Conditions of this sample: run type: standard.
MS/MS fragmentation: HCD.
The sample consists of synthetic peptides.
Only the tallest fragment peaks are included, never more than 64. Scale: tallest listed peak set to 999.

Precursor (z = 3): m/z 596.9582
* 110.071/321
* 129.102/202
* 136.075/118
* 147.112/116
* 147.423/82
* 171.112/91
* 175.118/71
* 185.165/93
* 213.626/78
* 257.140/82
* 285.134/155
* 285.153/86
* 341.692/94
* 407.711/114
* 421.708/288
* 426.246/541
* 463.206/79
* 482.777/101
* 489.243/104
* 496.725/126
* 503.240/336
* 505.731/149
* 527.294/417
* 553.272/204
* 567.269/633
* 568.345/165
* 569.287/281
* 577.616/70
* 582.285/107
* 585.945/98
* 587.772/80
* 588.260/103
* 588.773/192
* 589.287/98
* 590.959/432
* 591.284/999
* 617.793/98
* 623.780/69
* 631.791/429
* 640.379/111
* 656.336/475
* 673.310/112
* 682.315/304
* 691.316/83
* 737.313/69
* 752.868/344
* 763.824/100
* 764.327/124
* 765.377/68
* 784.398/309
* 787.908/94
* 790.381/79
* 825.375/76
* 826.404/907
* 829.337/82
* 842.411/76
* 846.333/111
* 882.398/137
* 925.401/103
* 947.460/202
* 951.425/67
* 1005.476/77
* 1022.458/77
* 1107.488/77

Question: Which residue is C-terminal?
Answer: Arginine, symbol R.

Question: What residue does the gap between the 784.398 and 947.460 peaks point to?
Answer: The observed gap, 163.062, agrees with the residue mass of tyrosine (Y), 163.063.

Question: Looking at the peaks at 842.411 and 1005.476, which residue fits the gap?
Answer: The residue mass of tyrosine (Y) is 163.063, which matches the gap of 163.065.

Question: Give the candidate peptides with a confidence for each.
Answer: HFRQLC[Carbamidomethyl]YQETPGPR (99%)

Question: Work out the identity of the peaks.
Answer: precursor-NH3+++ 591.284 | y_13++ 826.404 | b_8++ 567.269 | y_4+ 426.246 | y_6+ 656.336 | precursor-H2O+++ 590.959 | b_9++ 631.791 | y_5+ 527.294 | y_12++ 752.868 | b_7++ 503.240 | imm. H 110.071 | y_7+ 784.398 | b_10++ 682.315 | b_6++ 421.708 | b_4+ 569.287 | y_8+ 947.460 | b_2+ 285.134 | imm. Y 136.075 | b_10-H2O++ 673.310 | b_5++ 341.692 | b_4++ 285.153 | a_2+ 257.140 | y_4++ 213.626 | b_7+ 1005.476 | y_9+ 1107.488 | b_6+ 842.411 | b_6-NH3+ 825.375 | y_1+ 175.118

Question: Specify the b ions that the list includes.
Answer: b2, b4, b5, b6, b7, b8, b9 and b10.

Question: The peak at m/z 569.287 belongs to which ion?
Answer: The peak at m/z 569.287 belongs to b_4+, i.e. the first 4 residues (HFRQ), charge 1+.